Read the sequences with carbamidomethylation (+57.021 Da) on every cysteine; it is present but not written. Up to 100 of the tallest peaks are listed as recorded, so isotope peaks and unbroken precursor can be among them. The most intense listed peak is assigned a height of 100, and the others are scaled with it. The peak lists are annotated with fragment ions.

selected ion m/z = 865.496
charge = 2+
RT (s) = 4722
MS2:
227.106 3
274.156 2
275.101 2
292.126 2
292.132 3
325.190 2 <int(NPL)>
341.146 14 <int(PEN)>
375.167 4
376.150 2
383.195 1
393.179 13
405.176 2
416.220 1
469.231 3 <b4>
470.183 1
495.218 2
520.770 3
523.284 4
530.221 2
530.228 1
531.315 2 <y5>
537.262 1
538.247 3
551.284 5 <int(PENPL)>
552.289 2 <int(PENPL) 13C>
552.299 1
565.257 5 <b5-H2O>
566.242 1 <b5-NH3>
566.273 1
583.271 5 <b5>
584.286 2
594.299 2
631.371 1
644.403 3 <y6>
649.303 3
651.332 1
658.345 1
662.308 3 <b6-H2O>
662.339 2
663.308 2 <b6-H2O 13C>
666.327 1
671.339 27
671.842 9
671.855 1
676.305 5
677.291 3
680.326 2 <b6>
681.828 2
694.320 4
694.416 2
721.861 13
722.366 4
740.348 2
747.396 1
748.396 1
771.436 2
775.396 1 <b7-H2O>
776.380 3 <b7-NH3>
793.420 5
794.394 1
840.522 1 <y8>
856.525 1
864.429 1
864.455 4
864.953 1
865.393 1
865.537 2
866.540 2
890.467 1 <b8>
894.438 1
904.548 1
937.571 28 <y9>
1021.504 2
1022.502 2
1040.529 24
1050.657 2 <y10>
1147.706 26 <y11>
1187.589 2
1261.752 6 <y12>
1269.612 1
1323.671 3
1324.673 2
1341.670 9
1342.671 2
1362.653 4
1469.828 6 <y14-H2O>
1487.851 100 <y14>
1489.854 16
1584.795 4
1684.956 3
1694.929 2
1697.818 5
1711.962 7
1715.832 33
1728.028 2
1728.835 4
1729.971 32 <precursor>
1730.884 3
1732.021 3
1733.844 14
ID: ELPENPLPPVISVTPK, probability 90%
Calculated monoisotopic mass: 1728.9662 Da
Bond coverage: 8 of 15
Observed mass: 1728.977 Da
Residues whose order the peaks leave open: E1-L2, P3-E4, P9-V10, S12-K16

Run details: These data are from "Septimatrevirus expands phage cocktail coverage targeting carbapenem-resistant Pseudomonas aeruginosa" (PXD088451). Cleaved with trypsin. Acquisition was done on timsTOF HT.